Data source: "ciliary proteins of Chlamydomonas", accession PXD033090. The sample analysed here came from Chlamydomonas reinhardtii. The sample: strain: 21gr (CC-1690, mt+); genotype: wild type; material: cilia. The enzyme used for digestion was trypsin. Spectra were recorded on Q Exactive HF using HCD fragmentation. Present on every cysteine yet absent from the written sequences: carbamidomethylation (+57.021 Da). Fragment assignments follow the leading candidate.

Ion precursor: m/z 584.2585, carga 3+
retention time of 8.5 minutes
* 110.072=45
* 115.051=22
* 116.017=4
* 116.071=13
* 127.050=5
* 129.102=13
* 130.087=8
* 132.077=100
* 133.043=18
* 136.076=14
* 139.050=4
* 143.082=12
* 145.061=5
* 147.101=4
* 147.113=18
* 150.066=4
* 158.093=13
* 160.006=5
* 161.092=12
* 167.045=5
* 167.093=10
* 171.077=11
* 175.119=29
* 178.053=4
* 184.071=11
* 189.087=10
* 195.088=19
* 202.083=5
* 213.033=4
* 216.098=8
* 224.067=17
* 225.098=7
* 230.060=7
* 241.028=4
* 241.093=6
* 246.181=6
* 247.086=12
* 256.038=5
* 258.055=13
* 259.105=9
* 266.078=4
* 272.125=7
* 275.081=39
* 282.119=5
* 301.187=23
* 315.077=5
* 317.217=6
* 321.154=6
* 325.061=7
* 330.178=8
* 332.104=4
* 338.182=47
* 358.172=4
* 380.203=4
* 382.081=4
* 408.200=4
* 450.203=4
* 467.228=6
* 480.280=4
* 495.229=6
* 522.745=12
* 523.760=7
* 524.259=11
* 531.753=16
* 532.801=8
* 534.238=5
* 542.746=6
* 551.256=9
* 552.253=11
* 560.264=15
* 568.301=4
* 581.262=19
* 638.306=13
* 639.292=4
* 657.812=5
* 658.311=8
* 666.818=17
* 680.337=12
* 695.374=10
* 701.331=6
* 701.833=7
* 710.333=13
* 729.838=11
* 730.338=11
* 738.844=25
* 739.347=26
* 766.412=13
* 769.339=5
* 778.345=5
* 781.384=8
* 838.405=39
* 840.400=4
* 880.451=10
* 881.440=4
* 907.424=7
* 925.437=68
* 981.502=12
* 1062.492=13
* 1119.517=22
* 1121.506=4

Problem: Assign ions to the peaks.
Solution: 175.119 y1+ +R, 338.182 y2+ +Y, 467.228 y3+ +E, 680.337 y5+ +VN, 781.384 y6+ +T, 838.405 y7+ +G, 925.437 y8+ +S, 1062.492 y9+ +H, 531.753 y9++, 1119.517 y10+ +G, 560.264 y10++, 638.306 y12++ +GV, 666.818 y13++ +G, 710.333 y14++ +S, 738.844 y15++ +G, 275.081 b2+ +NC, 332.104 b3+ +G, 158.093 y1-NH3+, 321.154 y2-NH3+, 450.203 y3-NH3+, 907.424 y8-H2O+, 522.745 y9-H2O++, 551.256 y10-H2O++, 657.812 y13-H2O++, 658.311 y13-NH3++, 701.331 y14-H2O++, 729.838 y15-H2O++, 730.338 y15-NH3++, 258.055 b2-NH3+, 315.077 b3-NH3+, 247.086 a2+, 115.051 internal-GG, 127.050 internal-GS-H2O, 145.061 internal-GS, 167.093 internal-GH-CO, 184.071 internal-GSG-H2O, 195.088 internal-GH, 202.083 internal-GSG, 225.098 internal-HS, 259.105 internal-GSGG, 282.119 internal-GHS, 110.072 imm. H, 133.043 imm. C(cam), 136.076 imm. Y, 701.833 y14-H2O++ M+1, 739.347 y15++ M+1

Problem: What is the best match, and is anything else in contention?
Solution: NCGSGGVGHSGTVNEYR
Confidence: confident, 99%